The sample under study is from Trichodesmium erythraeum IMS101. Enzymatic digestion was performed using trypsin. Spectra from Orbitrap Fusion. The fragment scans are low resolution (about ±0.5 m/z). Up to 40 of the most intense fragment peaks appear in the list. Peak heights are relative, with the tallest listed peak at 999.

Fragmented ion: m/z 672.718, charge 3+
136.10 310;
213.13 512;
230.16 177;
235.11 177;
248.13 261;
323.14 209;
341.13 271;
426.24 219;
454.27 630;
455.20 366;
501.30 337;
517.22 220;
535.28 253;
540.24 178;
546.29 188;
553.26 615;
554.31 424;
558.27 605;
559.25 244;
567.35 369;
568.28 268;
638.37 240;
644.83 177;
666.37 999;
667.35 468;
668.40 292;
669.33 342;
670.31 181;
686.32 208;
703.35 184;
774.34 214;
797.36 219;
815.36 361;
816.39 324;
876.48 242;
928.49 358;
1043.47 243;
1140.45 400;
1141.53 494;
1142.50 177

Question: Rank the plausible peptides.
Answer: IPGSVLVPLPDIEQGPGVTK, confident

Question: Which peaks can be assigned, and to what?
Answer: 248.13 (y2 +TK), 501.30 (y5 +PGV), 558.27 (y6 +G), 686.32 (y7 +Q), 815.36 (y8 +E), 928.49 (y9 +I), 1043.47 (y10 +D), 1140.45 (y11 +P), 454.27 (b5), 567.35 (b6 +L), 666.37 (b7 +V), 876.48 (b9 +PL), 230.16 (y2-H2O), 540.24 (y6-H2O), 669.33 (y7-NH3), 797.36 (y8-H2O), 426.24 (a5), 638.37 (a7), 559.25 (y6 M+1), 667.35 (b7 M+1), 670.31 (y7-NH3 M+1)

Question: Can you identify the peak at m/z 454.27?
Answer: That's b5 at m/z 454.27, in other words the first 5 residues (IPGSV), charge 1+.

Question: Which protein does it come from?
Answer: UBA/THIF-type NAD/FAD binding fold (Tery_1108, Q116V2), residues 317 to 336.

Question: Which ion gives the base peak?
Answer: Ion: b7. m/z: 666.37. Corresponds to the first 7 residues (IPGSVLV), charge 1+.

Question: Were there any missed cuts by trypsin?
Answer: Missed cleavages: none.